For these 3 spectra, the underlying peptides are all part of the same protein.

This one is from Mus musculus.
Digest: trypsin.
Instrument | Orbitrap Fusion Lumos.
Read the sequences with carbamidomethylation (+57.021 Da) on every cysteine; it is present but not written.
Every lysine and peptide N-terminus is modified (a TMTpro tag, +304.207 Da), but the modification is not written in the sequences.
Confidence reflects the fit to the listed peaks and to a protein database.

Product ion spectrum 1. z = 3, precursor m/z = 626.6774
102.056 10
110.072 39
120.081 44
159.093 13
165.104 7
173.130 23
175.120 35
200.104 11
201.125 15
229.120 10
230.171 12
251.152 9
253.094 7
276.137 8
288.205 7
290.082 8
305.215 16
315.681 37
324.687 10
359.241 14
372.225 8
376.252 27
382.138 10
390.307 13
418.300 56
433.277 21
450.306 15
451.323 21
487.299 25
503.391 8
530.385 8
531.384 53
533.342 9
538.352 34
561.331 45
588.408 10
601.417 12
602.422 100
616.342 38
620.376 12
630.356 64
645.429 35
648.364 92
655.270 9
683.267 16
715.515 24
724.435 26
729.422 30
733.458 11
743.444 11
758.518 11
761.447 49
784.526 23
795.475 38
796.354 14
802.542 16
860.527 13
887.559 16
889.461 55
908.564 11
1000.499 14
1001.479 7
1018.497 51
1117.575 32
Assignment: AGQSLVECLEQALR - 99%
Assignments: y_1 175.120; y_2 288.205; y_3 359.241; y_4 487.299; y_5 616.342; y_6 729.422; y_7 889.461; y_8 1018.497; y_9 1117.575; b_1 376.252; b_2 433.277; b_3 561.331; b_4 648.364; b_5 761.447; b_6 860.527; y_8-H2O 1000.499; y_8-NH3 1001.479; b_4-H2O 630.356; b_5-H2O 743.444; a_3 533.342; a_5 733.458; internal SL-CO 173.130; internal QA 200.104; internal SL 201.125; internal VE 229.120; internal EC 290.082; Imm-E 102.056; whole tag 305.215

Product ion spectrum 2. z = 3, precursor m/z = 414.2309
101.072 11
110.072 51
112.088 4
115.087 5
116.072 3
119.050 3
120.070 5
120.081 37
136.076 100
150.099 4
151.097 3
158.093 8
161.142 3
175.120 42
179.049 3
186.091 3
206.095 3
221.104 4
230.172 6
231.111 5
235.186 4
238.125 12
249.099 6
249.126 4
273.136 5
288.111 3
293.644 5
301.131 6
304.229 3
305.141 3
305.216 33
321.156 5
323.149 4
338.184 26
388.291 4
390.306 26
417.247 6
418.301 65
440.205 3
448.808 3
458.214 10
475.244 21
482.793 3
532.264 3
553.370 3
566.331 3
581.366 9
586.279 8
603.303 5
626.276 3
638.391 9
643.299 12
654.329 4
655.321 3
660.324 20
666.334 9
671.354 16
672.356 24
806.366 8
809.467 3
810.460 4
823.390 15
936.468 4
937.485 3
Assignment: LYGQHYR - 99%
Assignments: y_1 175.120; y_2 338.184; y_3 475.244; y_3^2 238.125; y_4 603.303; y_5 660.324; y_6 823.390; b_1 418.301; b_2 581.366; b_3 638.391; y_1-NH3 158.093; y_2-NH3 321.156; y_3-NH3 458.214; y_4-NH3 586.279; y_4-NH3^2 293.644; y_5-NH3 643.299; y_6-NH3 806.366; a_1 390.306; a_2 553.370; internal HY-CO 273.136; internal HY 301.131; internal GQH 323.149; Imm-Q 101.072; Imm-H 110.072; Imm-R-NH3 112.088; Imm-Y 136.076; whole tag 305.216

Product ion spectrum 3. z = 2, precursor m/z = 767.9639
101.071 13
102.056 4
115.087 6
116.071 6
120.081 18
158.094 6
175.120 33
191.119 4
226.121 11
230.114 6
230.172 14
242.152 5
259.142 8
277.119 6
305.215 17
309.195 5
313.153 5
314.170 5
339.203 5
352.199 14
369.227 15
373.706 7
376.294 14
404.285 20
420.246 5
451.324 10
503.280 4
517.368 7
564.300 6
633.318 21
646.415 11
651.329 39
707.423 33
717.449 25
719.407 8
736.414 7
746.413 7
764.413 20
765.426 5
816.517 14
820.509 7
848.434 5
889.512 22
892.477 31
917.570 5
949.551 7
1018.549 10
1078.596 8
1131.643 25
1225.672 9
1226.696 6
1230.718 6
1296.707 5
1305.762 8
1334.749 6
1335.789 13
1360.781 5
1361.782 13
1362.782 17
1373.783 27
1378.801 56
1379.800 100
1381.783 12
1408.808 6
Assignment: VLEAVTQTLTR - 99%
Assignments: y_1 175.120; y_6 719.407; y_8 889.512; y_9 1018.549; y_10 1131.643; b_1 404.285; b_2 517.368; b_3 646.415; b_4 717.449; b_5 816.517; b_6 917.570; y_1-NH3 158.094; y_2-NH3 259.142; internal LEA 314.170; Imm-Q 101.071; Imm-E 102.056; whole tag 305.215
Likely co-fragmented peptide: DGSSIQIAFEEIPQLPPR/3 at m/z 767.75, with y_3 369.227; b_3 564.300; b_4 651.329; y_6 707.423; b_5 764.413; y_7 820.509; b_6 892.477; y_8 949.551; y_9 1078.596; y_11 1296.707

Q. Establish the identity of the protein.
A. Ectonucleoside triphosphate diphosphohydrolase 2 (Entpd2, O55026).

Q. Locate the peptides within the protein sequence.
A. AGQSLVECLEQALR (92-105), VLEAVTQTLTR (139-149), LYGQHYR (228-234).

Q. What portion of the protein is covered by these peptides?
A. 32/495 residues (6%).